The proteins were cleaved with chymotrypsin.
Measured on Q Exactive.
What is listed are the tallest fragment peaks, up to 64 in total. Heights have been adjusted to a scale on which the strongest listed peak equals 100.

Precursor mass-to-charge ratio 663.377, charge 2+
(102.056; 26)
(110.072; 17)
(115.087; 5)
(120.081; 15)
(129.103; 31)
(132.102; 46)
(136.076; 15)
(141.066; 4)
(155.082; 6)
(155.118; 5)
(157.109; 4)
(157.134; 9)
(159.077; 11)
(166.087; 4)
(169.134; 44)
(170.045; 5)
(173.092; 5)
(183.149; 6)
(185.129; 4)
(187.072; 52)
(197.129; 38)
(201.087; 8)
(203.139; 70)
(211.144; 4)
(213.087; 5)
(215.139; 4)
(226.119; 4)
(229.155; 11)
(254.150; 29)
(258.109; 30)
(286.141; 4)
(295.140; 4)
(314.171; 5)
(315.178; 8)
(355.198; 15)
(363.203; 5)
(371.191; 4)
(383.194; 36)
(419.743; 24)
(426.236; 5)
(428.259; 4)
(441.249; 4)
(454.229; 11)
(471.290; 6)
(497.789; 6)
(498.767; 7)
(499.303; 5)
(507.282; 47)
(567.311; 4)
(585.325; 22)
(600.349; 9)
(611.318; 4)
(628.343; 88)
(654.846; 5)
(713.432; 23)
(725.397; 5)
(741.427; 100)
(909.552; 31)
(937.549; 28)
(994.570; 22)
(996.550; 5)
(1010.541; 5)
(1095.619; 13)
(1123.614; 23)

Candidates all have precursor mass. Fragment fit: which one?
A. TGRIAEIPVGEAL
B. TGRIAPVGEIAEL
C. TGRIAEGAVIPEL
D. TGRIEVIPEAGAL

(A)
Tally of matched b and y ions: 14 for A, 8 for B, 7 for C and 6 for D.

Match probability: 0.99
Assigned peaks: 741.427 is b7, 628.343 is b6, 203.139 is y2, 187.072 is internal GE, 132.102 is y1, 169.134 is internal PV-CO, 197.129 is internal PV, 383.194 is internal PVGE, 909.552 is a9, 258.109 is internal GEA, 254.150 is internal PVG, 937.549 is b9, 102.056 is immonium E, 419.743 is b8^2+, 1123.614 is b11, 713.432 is a7, 585.325 is y6, 994.570 is b10, 1095.619 is a11, 159.077 is b2, 454.229 is internal PVGEA, 600.349 is a6, 315.178 is b3, 201.087 is internal AE, 497.789 is b10^2+, 183.149 is internal IP-CO, 499.303 is b5, 173.092 is internal AE-CO, 314.171 is y3-H2O, 371.191 is y4-H2O, 286.141 is internal VGE, 211.144 is internal IP, 141.066 is b2-H2O, 611.318 is b6-NH3, 567.311 is y6-H2O, 428.259 is b4, 185.129 is y2-H2O